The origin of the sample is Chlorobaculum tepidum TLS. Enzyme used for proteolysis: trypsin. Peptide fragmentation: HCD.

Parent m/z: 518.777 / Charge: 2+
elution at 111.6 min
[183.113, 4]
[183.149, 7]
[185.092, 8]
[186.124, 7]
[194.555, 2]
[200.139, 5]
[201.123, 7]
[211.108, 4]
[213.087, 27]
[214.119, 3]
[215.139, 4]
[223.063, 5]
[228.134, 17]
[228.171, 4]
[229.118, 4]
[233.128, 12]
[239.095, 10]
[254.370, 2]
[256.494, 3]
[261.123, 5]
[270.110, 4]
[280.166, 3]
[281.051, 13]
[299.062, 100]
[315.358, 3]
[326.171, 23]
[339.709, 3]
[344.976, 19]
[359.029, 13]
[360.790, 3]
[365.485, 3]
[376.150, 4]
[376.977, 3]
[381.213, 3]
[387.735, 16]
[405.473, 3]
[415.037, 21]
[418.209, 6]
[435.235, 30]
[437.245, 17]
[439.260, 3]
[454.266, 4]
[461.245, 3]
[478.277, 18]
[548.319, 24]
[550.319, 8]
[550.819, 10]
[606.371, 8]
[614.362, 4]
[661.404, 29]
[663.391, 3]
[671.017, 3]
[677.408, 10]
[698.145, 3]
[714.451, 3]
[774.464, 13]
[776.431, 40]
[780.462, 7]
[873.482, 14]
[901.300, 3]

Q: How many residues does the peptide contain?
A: Its length is 8 residues.

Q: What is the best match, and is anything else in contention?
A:
- YPDILPYR (confident)

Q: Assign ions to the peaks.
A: 435.235 (y3), 548.319 (y4), 661.404 (y5), 776.431 (y6), 873.482 (y7), 437.245 (y7++), 261.123 (b2), 376.150 (b3), 418.209 (y3-NH3), 233.128 (a2), 326.171 (PDI internal)

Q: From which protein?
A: Histidinol-phosphate aminotransferase (hisC, Q8KD01), residues 53 to 60.

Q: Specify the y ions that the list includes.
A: y3, y4, y5, y6 and y7.

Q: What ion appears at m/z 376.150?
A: m/z 376.150 = b3; the first 3 residues (YPD), charge 1+.